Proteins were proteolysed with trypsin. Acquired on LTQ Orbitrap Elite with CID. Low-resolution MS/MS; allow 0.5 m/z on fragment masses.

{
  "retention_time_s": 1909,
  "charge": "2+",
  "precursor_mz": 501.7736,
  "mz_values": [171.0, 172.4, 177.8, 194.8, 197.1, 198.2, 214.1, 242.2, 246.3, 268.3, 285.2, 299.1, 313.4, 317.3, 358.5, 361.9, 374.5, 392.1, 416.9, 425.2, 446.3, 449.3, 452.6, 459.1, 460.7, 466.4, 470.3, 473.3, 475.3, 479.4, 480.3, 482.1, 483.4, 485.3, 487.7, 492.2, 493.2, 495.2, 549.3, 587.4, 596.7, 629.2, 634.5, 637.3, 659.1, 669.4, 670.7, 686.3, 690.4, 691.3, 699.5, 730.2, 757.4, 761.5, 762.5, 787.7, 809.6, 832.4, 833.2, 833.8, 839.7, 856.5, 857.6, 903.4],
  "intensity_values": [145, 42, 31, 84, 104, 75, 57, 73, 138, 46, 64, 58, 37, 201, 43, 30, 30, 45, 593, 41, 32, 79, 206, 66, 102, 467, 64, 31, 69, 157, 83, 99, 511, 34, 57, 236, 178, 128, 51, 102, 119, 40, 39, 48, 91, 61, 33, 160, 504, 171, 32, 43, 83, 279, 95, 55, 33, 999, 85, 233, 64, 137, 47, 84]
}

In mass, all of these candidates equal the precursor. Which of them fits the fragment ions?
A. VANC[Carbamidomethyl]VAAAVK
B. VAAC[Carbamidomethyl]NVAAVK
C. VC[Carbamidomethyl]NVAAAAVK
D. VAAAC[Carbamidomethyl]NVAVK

Candidate D: VAAAC[Carbamidomethyl]NVAVK.

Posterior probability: 0.99
Fragment matches: y2 +VK (246.3), y3 +A (317.3), y6 +C[Carbamidomethyl]NV (690.4), y7 +A (761.5), y8 +A (832.4), y8²⁺ (416.9), y9 +A (903.4), y9²⁺ (452.6), b2 +VA (171.0), b3 +A (242.2), b5 +AC[Carbamidomethyl] (473.3), b6 +N (587.4), b7 +V (686.3), b8 +A (757.4), b9 +V (856.5), b7-NH3 (669.4), a3 (214.1), a4 (285.2), y6 iso1 (691.3), y7 iso1 (762.5), b9 iso1 (857.6)